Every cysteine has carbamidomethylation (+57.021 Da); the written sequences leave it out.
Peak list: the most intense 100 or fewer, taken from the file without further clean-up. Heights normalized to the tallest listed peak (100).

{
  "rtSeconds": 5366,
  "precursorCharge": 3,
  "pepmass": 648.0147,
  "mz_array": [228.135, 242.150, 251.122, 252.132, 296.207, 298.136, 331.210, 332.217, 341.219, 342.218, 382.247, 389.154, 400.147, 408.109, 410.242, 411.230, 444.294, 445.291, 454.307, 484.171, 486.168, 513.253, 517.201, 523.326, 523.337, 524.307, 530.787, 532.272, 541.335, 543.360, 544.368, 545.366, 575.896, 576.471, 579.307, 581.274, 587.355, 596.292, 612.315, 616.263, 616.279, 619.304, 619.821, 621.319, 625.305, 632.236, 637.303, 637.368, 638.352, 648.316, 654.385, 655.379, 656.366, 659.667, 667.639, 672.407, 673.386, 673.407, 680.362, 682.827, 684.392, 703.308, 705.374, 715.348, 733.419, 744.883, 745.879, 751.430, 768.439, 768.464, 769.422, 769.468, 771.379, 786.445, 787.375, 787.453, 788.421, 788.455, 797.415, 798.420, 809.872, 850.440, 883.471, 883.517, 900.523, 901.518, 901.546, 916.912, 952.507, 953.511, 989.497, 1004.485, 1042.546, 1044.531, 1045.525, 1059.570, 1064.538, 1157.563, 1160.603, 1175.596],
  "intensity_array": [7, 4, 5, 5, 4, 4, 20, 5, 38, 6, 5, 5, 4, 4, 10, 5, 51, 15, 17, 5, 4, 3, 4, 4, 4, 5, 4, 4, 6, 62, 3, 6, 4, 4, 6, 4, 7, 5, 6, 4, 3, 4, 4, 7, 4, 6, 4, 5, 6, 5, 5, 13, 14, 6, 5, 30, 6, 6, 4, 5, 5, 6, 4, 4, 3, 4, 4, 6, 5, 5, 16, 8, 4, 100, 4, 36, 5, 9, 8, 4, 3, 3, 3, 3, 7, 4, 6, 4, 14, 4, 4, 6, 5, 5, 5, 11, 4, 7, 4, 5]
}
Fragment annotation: 331.210: y3 | 444.294: y4 | 543.360: y5 | 672.407: y6 | 786.445: y7 | 1059.570: y9 | 744.883: y13++ | 228.135: b2 | 341.219: b3 | 454.307: b4 | 541.335: b5 | 655.379: b6 | 768.464: b7 | 768.439: y7-H2O | 769.422: y7-NH3 | 1042.546: y9-NH3 | 1157.563: y10-NH3 | 523.326: b5-H2O | 524.307: b5-NH3 | 637.368: b6-H2O | 638.352: b6-NH3 | 751.430: b7-NH3 | 332.217: y3 isotope | 544.368: y5 isotope | 673.407: y6 isotope | 787.453: y7 isotope | 788.455: y7 2nd isotope
Likeliest peptide: LNIISNLDCINEVIGVR
ID confidence: 90%
Elemental formula: C83H144N24O27S; Precursor error: -6.7 ppm; Bond coverage: 12 of 16; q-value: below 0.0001; Neutral mass: 1941.022 Da; Stretches of unproven order: L1-N2, C9-I10, G15-R17

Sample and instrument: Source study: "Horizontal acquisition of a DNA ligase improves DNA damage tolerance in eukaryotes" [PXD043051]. Organism(s): Adineta vaga. The sample: material: whole animal soluble protein extract. Proteins were subjected to digestion with trypsin. These spectra were measured on timsTOF Pro.